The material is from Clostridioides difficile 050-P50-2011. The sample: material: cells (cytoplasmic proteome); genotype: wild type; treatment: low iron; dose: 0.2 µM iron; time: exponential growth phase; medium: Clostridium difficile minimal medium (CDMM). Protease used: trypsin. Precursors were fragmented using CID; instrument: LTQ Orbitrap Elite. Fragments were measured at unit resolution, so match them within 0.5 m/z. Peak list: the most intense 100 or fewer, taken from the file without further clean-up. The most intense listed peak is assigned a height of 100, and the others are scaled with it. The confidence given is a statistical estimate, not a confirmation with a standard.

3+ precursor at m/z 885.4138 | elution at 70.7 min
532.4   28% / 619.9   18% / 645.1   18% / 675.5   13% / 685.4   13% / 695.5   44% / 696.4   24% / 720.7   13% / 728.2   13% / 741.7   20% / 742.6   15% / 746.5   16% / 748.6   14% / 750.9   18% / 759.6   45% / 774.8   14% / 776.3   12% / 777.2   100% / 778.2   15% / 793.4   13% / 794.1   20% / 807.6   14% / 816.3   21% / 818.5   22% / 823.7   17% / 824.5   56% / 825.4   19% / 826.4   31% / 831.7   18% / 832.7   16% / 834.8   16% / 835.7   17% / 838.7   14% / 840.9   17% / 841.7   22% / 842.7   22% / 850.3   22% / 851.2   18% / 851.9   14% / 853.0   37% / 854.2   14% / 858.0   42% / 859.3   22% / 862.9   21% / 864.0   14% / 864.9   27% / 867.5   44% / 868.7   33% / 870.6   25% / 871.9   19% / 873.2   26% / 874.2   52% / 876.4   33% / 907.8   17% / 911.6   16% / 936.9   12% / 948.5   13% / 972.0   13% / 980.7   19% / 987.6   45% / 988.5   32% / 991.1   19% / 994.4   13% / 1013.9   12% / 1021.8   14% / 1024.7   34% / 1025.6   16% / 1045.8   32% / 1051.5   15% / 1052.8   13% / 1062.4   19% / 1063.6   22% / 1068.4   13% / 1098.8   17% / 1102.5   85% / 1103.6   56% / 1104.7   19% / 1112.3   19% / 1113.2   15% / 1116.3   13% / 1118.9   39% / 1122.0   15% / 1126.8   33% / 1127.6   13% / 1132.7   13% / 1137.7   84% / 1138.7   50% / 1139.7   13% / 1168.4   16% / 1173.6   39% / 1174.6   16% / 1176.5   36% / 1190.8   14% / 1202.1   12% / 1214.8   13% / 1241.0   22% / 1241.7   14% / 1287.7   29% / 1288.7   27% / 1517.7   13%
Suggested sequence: VYEKFDELITENADYEYEVER [99%]
Mods: none
Elemental formula: C119H172N26O43
Matched intensity: 41%
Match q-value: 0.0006
Measured neutral mass: 2653.220 Da
Order not shown by the fragments: V1-K4, F5-E7, V19-R21
Peak labels:
- y4, 532.4
- b10^2+, 619.9
- y5, 695.5
- y5 isotope, 696.4
- b12^2+, 741.7
- y12^2+, 759.6
- b13^2+, 777.2
- y6, 824.5
- y6 isotope, 825.4
- b14^2+, 834.8
- b7, 911.6
- b16^2+, 980.7
- y7, 987.6
- y7 isotope, 988.5
- b8, 1024.7
- b8 isotope, 1025.6
- y17^2+, 1068.4
- y8, 1102.5
- y8 isotope, 1103.6
- b18^2+, 1126.8
- b9, 1137.7
- b9 isotope, 1138.7
- y9, 1173.6
- y9 isotope, 1174.6
- y10, 1287.7
- y10 isotope, 1288.7
- y12, 1517.7